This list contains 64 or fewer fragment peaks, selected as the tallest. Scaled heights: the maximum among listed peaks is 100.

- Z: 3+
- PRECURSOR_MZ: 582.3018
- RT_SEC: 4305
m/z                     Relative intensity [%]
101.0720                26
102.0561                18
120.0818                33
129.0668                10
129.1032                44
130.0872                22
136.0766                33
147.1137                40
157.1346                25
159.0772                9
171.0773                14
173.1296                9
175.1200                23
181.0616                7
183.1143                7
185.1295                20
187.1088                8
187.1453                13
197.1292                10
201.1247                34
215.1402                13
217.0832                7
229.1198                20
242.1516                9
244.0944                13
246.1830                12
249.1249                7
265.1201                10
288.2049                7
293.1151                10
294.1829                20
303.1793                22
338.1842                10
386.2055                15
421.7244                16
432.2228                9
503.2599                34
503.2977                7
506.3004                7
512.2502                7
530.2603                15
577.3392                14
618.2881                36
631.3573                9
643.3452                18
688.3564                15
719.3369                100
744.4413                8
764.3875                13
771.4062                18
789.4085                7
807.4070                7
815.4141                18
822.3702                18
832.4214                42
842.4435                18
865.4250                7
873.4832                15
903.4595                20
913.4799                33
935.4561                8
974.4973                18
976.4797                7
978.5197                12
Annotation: 719.3369 -> y_6, 832.4214 -> y_7, 618.2881 -> y_5, 503.2599 -> y_4, 913.4799 -> b_9, 120.0818 -> b_2-H2O 2+, 101.0720 -> immonium Q, 175.1200 -> y_1, 303.1793 -> y_2, 903.4595 -> y_8, 974.4973 -> y_9, 102.0561 -> immonium E, 643.3452 -> b_6, 771.4062 -> b_7, 842.4435 -> b_8, 421.7244 -> b_8 2+, 530.2603 -> b_5, 386.2055 -> b_7 2+, 432.2228 -> y_3, 512.2502 -> b_5-H2O
Potential peptides:
- KQN(+0.98)ASLQAAITDAEQR	tentative
- KQ(+0.98)NASLQAAITDAEQR	tentative
Source protein: Keratin, type II cytoskeletal 78 (KRT78, Q8N1N4) | Position in protein: 348-363 | Measured neutral mass: 1743.884 Da

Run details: Sampled organism(s): Homo sapiens. Sample details: material: saliva; clinical group: healthy; fraction: 1. Proteolysis: trypsin. Fragmentation mode: HCD.